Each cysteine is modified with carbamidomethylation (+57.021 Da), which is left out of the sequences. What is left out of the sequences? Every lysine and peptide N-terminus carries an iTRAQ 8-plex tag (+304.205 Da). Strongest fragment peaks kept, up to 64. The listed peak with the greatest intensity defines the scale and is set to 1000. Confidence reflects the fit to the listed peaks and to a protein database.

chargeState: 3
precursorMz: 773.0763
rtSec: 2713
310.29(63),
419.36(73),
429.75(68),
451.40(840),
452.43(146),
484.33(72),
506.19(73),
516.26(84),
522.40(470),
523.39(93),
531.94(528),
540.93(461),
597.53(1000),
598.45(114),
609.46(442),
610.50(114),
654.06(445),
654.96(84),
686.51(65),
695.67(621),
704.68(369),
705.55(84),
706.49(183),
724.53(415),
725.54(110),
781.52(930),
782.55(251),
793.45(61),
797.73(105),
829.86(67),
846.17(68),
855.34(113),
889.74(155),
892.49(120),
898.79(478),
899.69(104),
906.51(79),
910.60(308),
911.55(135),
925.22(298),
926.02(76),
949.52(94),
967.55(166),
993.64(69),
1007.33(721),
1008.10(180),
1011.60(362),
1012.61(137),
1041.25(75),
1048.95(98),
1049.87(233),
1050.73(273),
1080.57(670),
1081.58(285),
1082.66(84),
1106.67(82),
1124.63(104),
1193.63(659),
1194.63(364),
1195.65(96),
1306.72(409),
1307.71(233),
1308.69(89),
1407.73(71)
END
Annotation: y1 +K = 451.40 | y2 +A = 522.40 | y3 +S = 609.46 | y4 +D = 724.53 | y5 +G = 781.52 | y6 +E = 910.60 | y7 +T = 1011.60 | y8 +L = 1124.63 | y14++ = 906.51 | b1 +N = 419.36 | b6 = 967.55 | b6++ = 484.33 | b7 +L = 1080.57 | b8 +I = 1193.63 | b8++ = 597.53 | b9 +L = 1306.72 | b9++ = 654.06 | b10 +T = 1407.73 | b10++ = 704.68 | b13++ +EGD = 855.34 | b14++ +S = 898.79 | y6-H2O = 892.49 | y7-H2O = 993.64 | y8-H2O = 1106.67 | b6-H2O = 949.52 | b10-H2O++ = 695.67 | b13-H2O++ = 846.17 | b14-H2O++ = 889.74 | b15-H2O++ = 925.22 | b4 or y4-H2O = 706.49 | b12++ or y12-H2O++ = 797.73 | y1 isotope = 452.43 | y2 isotope = 523.39 | y3 isotope = 610.50 | y4 isotope = 725.54 | y5 isotope = 782.55 | y6 isotope = 911.55 | y7 isotope = 1012.61 | b7 isotope = 1081.58 | b8 isotope = 1194.63 | b9 isotope = 1307.71
What it could be:
  NSAECTLILTEGDSAK	0.99
PTMs: only the fixed ones
Elemental formula: C83[13C]14H165N25[15N]2O35S
Calculated mass: 2316.2093 Da
Explained intensity: 76%
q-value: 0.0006
Precursor neutral mass: 2316.207 Da
Residues whose order the peaks leave open: A3-T6

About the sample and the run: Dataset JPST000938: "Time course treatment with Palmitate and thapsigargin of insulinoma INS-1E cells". The sample originates from Rattus rattus. Conditions of this sample: material: INS-1E insulinoma cells; strain: INS-1E. The proteins had been digested by trypsin. Recorded with CID fragmentation (instrument: LTQ Orbitrap Velos). Low-resolution MS/MS; allow 0.5 m/z on fragment masses.